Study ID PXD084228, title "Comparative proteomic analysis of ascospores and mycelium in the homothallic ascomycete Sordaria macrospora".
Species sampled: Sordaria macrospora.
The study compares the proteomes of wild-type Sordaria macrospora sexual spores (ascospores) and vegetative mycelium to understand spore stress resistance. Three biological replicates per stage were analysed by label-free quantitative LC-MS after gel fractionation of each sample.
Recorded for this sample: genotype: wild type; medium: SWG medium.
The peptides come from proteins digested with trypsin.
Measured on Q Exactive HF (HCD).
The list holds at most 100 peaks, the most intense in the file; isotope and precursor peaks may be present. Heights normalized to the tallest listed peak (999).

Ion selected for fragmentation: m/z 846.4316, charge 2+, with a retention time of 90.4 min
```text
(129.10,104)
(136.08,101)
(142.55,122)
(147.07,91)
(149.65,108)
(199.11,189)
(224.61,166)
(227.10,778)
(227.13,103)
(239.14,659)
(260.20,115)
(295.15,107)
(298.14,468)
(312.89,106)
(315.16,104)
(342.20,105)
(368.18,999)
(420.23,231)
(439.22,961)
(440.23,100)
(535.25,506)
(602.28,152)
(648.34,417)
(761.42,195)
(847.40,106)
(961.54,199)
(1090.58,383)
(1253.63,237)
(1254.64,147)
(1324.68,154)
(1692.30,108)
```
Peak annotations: 368.18 b3, 439.22 b4, 227.10 internal PE, 239.14 b2, 535.25 y4, 298.14 internal PEA, 648.34 y5, 1090.58 y9, 1253.63 y10, 420.23 y3, 961.54 y8, 761.42 y6, 199.11 internal PE-CO, 1324.68 y11, 602.28 b5, 1254.64 y10 M+1, 260.20 y2, 342.20 internal ILD, 129.10 y1-H2O, 136.08 immonium Y, 440.23 b4 M+1
Likeliest peptide: [+27.9949]-IPEAYESLILDC[+57.0215]LK
How sure: fairly confident
Modifications: formylation on the N-terminus and carbamidomethylation on C12
Precursor mass error: -0.1 ppm
Intensity explained: 87%
Backbone bonds with an ion: 10 of 13
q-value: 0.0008
Protein's organism: Sordaria macrospora
Neutral mass: 1690.849 Da